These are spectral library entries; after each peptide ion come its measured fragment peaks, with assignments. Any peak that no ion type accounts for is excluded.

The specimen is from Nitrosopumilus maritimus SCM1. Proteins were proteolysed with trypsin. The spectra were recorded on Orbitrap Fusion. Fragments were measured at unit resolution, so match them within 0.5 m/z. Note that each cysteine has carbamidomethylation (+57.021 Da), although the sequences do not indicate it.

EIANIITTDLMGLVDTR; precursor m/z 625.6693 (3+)
-----
Masse 660.40, Int. 1.00 (y6)
Masse 276.19, Int. 0.45 (y2)
Masse 791.45, Int. 0.44 (y7)
Masse 490.30, Int. 0.28 (y4)
Masse 611.37, Int. 0.27 (y11²⁺)
Masse 661.43, Int. 0.26 (y6 13C)
Masse 724.48, Int. 0.22 (y13²⁺)
Masse 541.30, Int. 0.22 (b5)
Masse 792.47, Int. 0.21 (y7 13C)
Masse 215.12, Int. 0.19 (a2)
Masse 523.32, Int. 0.18 (b5-H2O)
Masse 603.37, Int. 0.16 (y5)
Masse 971.53, Int. 0.15 (b9)
Masse 391.14, Int. 0.14 (y3)
Masse 654.34, Int. 0.12 (b6)
Masse 1317.69, Int. 0.10 (y12-NH3)
Masse 428.23, Int. 0.10 (b4)
Masse 175.16, Int. 0.09 (y1)
-----
ID confidence: 99%

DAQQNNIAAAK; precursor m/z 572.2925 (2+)
-----
Masse 829.47, Int. 1.00 (y8)
Masse 473.26, Int. 0.83 (y5)
Masse 701.41, Int. 0.82 (y7)
Masse 360.27, Int. 0.81 (y4)
Masse 159.09, Int. 0.76 (a2)
Masse 129.13, Int. 0.75 (y1-H2O)
Masse 187.07, Int. 0.59 (b2)
Masse 218.22, Int. 0.56 (y2)
Masse 289.25, Int. 0.52 (y3)
Masse 147.11, Int. 0.52 (y1)
Masse 812.42, Int. 0.49 (y8-NH3)
Masse 563.35, Int. 0.43 (prec-H2O²⁺)
Masse 315.13, Int. 0.37 (b3)
Masse 830.46, Int. 0.37 (y8 13C)
Masse 587.40, Int. 0.36 (y6)
-----
ID confidence: 99%

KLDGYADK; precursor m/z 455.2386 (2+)
-----
Masse 129.10, Int. 1.00 (y1-H2O)
Masse 781.43, Int. 0.77 (y7)
Masse 668.37, Int. 0.66 (y6)
Masse 553.29, Int. 0.38 (y5)
Masse 782.42, Int. 0.32 (y7 13C)
Masse 147.11, Int. 0.32 (y1)
Masse 262.17, Int. 0.29 (y2)
Masse 669.27, Int. 0.29 (y6 13C)
Masse 333.22, Int. 0.21 (y3)
Masse 763.44, Int. 0.14 (b7)
Masse 136.08, Int. 0.14 (Y immonium)
Masse 554.31, Int. 0.13 (y5 13C)
Masse 101.14, Int. 0.09 (a1)
Masse 357.24, Int. 0.08 (b3)
Masse 244.18, Int. 0.07 (y2-H2O)
Masse 651.30, Int. 0.07 (y6-NH3)
Masse 577.36, Int. 0.07 (b5)
Masse 225.20, Int. 0.07 (b2-NH3)
Masse 648.37, Int. 0.07 (b6)
Masse 242.25, Int. 0.06 (b2)
Masse 650.34, Int. 0.06 (y6-H2O)
Masse 549.29, Int. 0.05 (a5)
Masse 224.20, Int. 0.05 (b2-H2O)
Masse 446.24, Int. 0.04 (prec-H2O²⁺)
Masse 340.25, Int. 0.04 (b3-NH3)
-----
ID confidence: 99%